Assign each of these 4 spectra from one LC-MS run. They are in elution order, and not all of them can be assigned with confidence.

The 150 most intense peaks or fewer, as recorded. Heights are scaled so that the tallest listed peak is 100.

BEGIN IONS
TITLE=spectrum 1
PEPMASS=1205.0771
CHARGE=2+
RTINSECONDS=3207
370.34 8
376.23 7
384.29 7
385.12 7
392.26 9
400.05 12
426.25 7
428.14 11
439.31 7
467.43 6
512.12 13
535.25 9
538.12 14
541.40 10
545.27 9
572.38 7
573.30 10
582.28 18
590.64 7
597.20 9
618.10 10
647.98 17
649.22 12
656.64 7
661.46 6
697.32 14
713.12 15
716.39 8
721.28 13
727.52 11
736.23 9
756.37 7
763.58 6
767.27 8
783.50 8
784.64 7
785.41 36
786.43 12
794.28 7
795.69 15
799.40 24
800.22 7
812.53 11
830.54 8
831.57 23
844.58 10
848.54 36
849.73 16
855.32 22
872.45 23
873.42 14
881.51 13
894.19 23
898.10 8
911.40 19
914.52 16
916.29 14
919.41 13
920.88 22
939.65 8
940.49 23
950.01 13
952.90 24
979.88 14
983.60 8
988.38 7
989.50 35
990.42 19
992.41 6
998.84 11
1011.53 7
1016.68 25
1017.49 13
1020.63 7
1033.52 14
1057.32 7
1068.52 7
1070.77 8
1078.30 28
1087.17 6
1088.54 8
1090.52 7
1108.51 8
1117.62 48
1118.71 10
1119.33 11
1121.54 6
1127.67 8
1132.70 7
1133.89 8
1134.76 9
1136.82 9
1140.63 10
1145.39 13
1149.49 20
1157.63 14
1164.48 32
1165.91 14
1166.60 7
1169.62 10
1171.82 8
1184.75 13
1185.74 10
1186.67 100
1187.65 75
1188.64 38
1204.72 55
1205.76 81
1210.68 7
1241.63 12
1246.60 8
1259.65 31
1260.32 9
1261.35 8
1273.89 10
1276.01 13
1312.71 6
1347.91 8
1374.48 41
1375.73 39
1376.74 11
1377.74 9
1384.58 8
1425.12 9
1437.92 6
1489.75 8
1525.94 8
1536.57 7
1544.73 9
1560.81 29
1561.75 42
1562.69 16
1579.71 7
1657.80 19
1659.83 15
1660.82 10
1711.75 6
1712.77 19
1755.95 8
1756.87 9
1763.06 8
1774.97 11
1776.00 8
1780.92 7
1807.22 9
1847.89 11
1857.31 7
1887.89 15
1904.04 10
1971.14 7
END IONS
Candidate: FATTTLNVWDAATGSSHSGEISR via the M+1 peak (0.90); alternatively FATTTLN[Deamidated]VWDAATGSSHSGEISR (0.05)
Either deamidation, or the instrument picked a heavier isotope.
Share of listed intensity explained: 23%
Neutral mass: 2408.140 Da (M+1 peak)
Order taken from the database: F1-N7, W9-D10, T13-S15, H17-S18, G19-R23
Fragment ions for the leading candidate: 785.41 = y7, 786.43 = y7 13C, 830.54 = b8-18, 831.57 = b8-17, 848.54 = b8, 849.73 = b8 13C, 872.45 = y8, 873.42 = y8 13C, 1016.68 = b9-18 or y10, 1117.62 = y11, 1118.71 = y11 13C, 1121.54 = a10, 1132.70 = b10-17, 1149.49 = b10, 1188.64 = y12, 1241.63 = y13-18, 1259.65 = y13, 1375.73 = b13-17, 1376.74 = b13-17 13C, 1560.81 = y15, 1659.83 = y16, 1660.82 = y16 13C, 1755.95 = y17-18, 1847.89 = b18, 1887.89 = b19-17

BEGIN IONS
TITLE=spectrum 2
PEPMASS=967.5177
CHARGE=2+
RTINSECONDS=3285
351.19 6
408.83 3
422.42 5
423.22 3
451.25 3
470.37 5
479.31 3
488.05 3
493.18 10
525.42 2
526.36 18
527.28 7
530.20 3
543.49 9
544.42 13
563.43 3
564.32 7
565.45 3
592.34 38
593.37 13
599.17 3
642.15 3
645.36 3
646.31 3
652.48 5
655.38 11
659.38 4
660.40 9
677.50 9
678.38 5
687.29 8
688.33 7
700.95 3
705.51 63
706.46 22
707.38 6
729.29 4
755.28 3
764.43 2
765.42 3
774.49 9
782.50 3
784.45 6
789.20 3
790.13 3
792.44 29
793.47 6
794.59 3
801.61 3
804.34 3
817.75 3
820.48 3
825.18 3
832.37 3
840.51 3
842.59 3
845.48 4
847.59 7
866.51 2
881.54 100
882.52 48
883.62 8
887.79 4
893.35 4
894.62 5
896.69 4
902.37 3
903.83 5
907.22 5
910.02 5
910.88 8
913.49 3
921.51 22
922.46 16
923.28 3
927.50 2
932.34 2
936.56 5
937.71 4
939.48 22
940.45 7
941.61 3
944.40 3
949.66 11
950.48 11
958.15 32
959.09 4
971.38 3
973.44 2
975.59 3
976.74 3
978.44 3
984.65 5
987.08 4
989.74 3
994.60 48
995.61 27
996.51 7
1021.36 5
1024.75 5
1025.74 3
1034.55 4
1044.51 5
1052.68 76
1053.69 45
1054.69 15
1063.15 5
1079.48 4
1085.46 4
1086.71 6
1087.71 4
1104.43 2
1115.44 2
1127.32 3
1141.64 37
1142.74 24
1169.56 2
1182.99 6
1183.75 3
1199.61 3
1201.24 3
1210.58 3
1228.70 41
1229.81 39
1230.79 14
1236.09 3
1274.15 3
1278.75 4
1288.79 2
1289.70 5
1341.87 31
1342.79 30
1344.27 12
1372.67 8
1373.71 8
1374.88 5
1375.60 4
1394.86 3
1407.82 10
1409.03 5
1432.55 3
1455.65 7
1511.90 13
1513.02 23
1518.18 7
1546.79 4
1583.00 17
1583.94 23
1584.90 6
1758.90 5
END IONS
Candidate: GGHVAGLLSFLPEEHITR via the M+1 peak (0.99)
Share of listed intensity explained: 64%
Neutral mass: 1933.021 Da (M+1 peak)
Order taken from the database: G1-V4, H15-T17
Fragment ions: 351.19 = b4, 422.42 = b5, 451.25 = a6, 479.31 = b6, 526.36 = y4, 527.28 = y4 13C, 564.32 = a7, 592.34 = b7, 593.37 = b7 13C, 655.38 = y5, 677.50 = a8, 705.51 = b8, 706.46 = b8 13C, 774.49 = b9-18, 784.45 = y6, 792.44 = b9, 793.47 = b9 13C, 881.54 = y7, 882.52 = y7 13C, 921.51 = b10-18, 922.46 = b10-18 13C, 939.48 = b10, 940.45 = b10 13C, 958.15 = parent-18(2+), 994.60 = y8, 995.61 = y8 13C, 1034.55 = b11-18, 1052.68 = b11, 1053.69 = b11 13C, 1141.64 = y9, 1142.74 = y9 13C, 1228.70 = y10, 1229.81 = y10 13C, 1278.75 = b13, 1341.87 = y11, 1342.79 = y11 13C, 1407.82 = b14, 1511.90 = y13, 1583.00 = y14, 1758.90 = b17

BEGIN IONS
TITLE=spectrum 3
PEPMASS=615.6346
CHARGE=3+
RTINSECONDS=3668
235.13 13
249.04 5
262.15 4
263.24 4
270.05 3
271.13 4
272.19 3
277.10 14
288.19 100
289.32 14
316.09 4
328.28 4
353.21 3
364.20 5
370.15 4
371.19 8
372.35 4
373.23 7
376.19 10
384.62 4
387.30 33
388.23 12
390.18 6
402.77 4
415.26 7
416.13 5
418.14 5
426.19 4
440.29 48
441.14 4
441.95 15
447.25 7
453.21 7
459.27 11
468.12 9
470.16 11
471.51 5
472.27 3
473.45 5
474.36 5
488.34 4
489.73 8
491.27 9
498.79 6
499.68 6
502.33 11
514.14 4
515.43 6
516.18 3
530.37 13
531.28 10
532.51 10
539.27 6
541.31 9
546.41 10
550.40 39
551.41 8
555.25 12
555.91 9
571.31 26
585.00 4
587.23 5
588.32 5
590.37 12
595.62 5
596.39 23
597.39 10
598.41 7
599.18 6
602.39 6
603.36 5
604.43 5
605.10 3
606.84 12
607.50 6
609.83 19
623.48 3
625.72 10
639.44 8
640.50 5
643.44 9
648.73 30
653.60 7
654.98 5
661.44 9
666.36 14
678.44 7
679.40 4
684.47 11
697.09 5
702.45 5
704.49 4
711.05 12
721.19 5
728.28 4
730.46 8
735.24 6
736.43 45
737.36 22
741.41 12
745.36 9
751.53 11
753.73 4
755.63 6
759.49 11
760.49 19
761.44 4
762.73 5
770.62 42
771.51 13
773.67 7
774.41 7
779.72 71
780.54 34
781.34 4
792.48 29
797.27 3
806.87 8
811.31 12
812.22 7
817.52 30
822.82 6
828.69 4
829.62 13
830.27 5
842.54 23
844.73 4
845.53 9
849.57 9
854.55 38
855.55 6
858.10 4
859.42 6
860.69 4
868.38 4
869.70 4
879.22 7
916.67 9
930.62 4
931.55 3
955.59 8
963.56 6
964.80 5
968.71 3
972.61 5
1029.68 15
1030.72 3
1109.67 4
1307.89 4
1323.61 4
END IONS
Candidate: HPFFHTN[Deamidated]NLWFDLR (0.80); alternatively HPFFHTNN[Deamidated]LWFDLR (0.10)
These differ only in where the modification sits.
Neutral mass: 1843.882 Da
Fragment ions for the leading candidate: 235.13 = b2, 288.19 = y2, 441.95 = b7(2+), 546.41 = b9-18(2+), 550.40 = y4, 551.41 = y4 13C, 555.25 = b9(2+), 590.37 = y9(2+), 609.83 = parent-18(3+), 639.44 = b10-18(2+), 648.73 = b10(2+), 666.36 = b5, 736.43 = y5, 737.36 = y5 13C, 770.62 = b12-18(2+), 779.72 = b12(2+), 849.57 = y6, 854.55 = y13(2+), 963.56 = y7, 1109.67 = b9

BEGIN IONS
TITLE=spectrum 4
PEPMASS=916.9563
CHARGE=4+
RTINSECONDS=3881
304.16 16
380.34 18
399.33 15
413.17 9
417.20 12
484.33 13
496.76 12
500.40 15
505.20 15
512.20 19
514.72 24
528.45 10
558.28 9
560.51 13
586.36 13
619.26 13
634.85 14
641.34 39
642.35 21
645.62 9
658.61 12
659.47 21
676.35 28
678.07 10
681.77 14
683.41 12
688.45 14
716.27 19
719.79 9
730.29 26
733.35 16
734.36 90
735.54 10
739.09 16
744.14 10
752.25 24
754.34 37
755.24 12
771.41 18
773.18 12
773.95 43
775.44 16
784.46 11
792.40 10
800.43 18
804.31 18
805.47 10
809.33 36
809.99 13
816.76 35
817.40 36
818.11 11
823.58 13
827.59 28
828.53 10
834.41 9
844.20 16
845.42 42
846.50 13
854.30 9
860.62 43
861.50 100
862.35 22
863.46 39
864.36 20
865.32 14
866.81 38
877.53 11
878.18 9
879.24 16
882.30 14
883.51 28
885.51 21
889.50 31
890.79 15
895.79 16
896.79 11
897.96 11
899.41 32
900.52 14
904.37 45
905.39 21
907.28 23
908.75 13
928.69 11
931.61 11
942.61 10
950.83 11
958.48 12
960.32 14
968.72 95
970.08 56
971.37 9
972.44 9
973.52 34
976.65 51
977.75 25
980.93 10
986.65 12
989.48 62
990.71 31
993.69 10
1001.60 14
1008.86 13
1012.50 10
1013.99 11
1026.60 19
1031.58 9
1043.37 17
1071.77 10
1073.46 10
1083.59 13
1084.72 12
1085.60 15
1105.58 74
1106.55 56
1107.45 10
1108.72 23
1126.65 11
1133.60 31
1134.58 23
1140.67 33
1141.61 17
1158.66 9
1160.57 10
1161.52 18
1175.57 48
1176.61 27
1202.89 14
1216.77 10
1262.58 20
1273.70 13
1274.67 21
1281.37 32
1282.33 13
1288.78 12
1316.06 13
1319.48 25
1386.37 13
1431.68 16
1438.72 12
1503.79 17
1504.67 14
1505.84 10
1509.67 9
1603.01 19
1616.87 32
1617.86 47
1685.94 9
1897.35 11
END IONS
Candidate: LAEVTGYEIEPADDLIESSSDN[Deamidated]GAYITVHSAIKR (0.40)
Neutral mass: 3663.796 Da
Fragment ions: 399.33 = y3-17, 658.61 = y12(2+), 734.36 = b7, 735.54 = b7 13C, 845.42 = b8-18, 846.50 = b8-18 13C, 860.62 = y16(2+), 863.46 = b8, 864.36 = b8 13C, 904.37 = y17(2+), 958.48 = b9-18, 968.72 = y18(2+), 973.52 = b18(2+), 976.65 = b9, 977.75 = b9 13C, 1105.58 = b10, 1106.55 = b10 13C, 1175.57 = b22(2+), 1273.70 = b12, 1503.79 = b14, 1504.67 = b14 13C, 1616.87 = b15

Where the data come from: The sample was obtained from Cutibacterium granulosum DSM 20700. Protease for the digest: trypsin. Mass spectrometer Orbitrap Fusion Lumos, fragmentation CID. Fragment tolerance: 0.5 m/z.